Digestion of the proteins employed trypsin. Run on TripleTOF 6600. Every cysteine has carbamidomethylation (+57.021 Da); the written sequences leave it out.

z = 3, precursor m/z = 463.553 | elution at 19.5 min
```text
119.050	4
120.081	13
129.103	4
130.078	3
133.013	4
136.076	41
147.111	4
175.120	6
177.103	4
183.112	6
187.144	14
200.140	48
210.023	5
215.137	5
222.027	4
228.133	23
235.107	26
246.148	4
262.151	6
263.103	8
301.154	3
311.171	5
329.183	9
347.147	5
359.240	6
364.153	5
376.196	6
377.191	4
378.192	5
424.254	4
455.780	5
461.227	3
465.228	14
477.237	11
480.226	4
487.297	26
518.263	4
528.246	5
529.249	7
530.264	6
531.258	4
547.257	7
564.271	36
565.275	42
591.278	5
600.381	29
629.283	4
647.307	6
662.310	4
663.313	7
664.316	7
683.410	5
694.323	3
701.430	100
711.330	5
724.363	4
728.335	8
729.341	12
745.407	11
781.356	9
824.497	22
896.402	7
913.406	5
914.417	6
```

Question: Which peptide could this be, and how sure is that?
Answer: {"DFTLNAYSTNSR": 0.99}

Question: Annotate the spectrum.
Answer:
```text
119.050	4 unknown
120.081	13 imm(F)
129.103	4 unknown
130.078	3 unknown
133.013	4 unknown
136.076	41 imm(Y)
147.111	4 unknown
175.120	6 y1
177.103	4 unknown
183.112	6 unknown
187.144	14 unknown
200.140	48 unknown
210.023	5 unknown
215.137	5 unknown
222.027	4 unknown
228.133	23 unknown
235.107	26 a2
246.148	4 unknown
262.151	6 y2
263.103	8 b2
301.154	3 unknown
311.171	5 int(TLN-18)
329.183	9 int(TLN)
347.147	5 unknown
359.240	6 unknown
364.153	5 b3
376.196	6 y3
377.191	4 unknown
378.192	5 unknown
424.254	4 unknown
455.780	5 unknown
461.227	3 unknown
465.228	14 unknown
477.237	11 b4
480.226	4 unknown
487.297	26 unknown
518.263	4 unknown
528.246	5 unknown
529.249	7 unknown
530.264	6 unknown
531.258	4 unknown
547.257	7 y5-17
564.271	36 y5
565.275	42 unknown
591.278	5 b5
600.381	29 unknown
629.283	4 unknown
647.307	6 unknown
662.310	4 b6
663.313	7 unknown
664.316	7 unknown
683.410	5 unknown
694.323	3 unknown
701.430	100 unknown
711.330	5 unknown
724.363	4 unknown
728.335	8 unknown
729.341	12 unknown
745.407	11 unknown
781.356	9 y7-17
824.497	22 unknown
896.402	7 unknown
913.406	5 unknown
914.417	6 unknown
```

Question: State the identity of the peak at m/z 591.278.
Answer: The annotation at m/z 591.278 is b5, which stands for the first 5 residues (DFTLN), charge 1+.

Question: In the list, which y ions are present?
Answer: y1, y2, y3 and y5.

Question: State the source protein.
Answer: Pesticidal crystal protein Cry6Aa (cry6Aa, Q45757), residues 379 to 390; number of other genes with the same peptide: 1.